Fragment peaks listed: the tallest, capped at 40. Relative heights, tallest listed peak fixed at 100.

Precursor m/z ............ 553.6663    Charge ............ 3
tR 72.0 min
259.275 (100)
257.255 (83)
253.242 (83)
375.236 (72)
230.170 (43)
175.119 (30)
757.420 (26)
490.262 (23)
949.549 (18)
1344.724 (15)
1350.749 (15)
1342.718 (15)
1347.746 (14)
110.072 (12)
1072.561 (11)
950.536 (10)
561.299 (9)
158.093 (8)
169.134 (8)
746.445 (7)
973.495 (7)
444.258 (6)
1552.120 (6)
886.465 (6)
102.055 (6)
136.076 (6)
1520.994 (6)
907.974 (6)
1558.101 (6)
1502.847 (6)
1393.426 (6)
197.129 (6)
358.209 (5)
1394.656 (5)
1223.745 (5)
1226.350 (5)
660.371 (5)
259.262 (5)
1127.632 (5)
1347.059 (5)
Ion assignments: 175.119 = y1 +R, 375.236 = y3 +SL, 490.262 = y4 +N(deam), 561.299 = y5 +A, 660.371 = y6 +V, 757.420 = y7 +P, 886.465 = y8 +E, 973.495 = y9 +S, 1072.561 = y10 +V, 158.093 = y1-NH3, 358.209 = y3-NH3, 102.055 = E immonium, 230.170 = intact tag
Possible identities: {"(tmt)-K(tmt)VSEPVAN(deam)SLR": 0.99}
Molecular formula: C67[13C]8H129N17[15N]2O22 | Precursor mass error: +0.1 ppm | Matched intensity: 35% | Bond coverage: 9 of 10 | Precursor neutral mass: 1657.977 Da

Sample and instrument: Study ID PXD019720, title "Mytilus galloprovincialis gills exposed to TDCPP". Taxonomy: Mytilus galloprovincialis. The sample: run type: fraction series; material: gills; mixed conditions: control, solvent control (acetone) and TDCPP 10 µg/L at 7 and 28 days; extract: high pH reversed-phase peptide fraction; fraction: fraction 4. The peptides result from digestion with trypsin. MS used: LTQ Orbitrap Elite.